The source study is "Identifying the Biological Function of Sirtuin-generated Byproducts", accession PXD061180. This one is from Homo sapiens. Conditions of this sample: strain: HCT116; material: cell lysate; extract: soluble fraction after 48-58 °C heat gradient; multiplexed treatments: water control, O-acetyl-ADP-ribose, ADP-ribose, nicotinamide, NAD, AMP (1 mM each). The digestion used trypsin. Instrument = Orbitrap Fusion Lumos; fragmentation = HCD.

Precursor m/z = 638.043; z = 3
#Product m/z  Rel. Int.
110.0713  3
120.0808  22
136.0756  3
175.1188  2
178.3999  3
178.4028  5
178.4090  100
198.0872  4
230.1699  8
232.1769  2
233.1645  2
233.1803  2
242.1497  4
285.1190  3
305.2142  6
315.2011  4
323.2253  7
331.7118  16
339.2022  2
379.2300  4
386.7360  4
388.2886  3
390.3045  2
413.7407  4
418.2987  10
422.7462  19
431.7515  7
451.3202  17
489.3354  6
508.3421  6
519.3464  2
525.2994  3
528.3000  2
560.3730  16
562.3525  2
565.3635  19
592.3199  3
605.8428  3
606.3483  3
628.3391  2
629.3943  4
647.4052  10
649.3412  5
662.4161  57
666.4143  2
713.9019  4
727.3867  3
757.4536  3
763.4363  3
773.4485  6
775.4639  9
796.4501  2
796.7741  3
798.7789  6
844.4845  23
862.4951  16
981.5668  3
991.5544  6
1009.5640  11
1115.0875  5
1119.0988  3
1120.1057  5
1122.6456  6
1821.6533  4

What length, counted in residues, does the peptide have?
Length: 13 residues.

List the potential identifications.
[TMTpro]-IAASQSFLQPGGK[TMTpro] (confidence 99%)

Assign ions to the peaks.
451.3202 -> y(1) | 508.3421 -> y(2) | 565.3635 -> y(3) | 662.4161 -> y(4) | 331.7118 -> y(4)^2 | 418.2987 -> b(1) | 489.3354 -> b(2) | 560.3730 -> b(3) | 647.4052 -> b(4) | 775.4639 -> b(5) | 862.4951 -> b(6) | 1009.5640 -> b(7) | 1122.6456 -> b(8) | 773.4485 -> y(5)-17 | 629.3943 -> b(4)-18 | 757.4536 -> b(5)-18 | 844.4845 -> b(6)-18 | 991.5544 -> b(7)-18 | 390.3045 -> a(1) | 981.5668 -> a(7) | 242.1497 -> internal LQ | 339.2022 -> internal LQP | 120.0808 -> F immonium | 305.2142 -> intact tag